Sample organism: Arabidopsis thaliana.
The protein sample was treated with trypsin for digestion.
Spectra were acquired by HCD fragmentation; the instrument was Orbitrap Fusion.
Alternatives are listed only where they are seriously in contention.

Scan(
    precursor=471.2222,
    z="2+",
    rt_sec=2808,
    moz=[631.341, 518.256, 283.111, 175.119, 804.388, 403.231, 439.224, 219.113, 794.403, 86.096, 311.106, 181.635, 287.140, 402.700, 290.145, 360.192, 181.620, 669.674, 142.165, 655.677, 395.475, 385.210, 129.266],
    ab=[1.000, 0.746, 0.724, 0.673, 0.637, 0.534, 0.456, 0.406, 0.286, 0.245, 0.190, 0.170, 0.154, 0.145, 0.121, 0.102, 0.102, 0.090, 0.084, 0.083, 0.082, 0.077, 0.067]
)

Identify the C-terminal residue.
Arginine, symbol R.

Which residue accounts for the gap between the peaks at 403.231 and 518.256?
Peak-to-peak difference 115.025; matches aspartate (D), residue mass 115.027.

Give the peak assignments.
175.119 y1, 290.145 y2, 403.231 y3, 518.256 y4, 631.341 y5, 794.403 y6, 311.106 b2, 360.192 b3-CH4SO, 283.111 a2, 439.224 prec-CH4SO 2+, 86.096 imm. L/I

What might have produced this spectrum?
M[Oxidation]YLDLDR (confident, 99%)

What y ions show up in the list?
y1, y2, y3, y4, y5 and y6.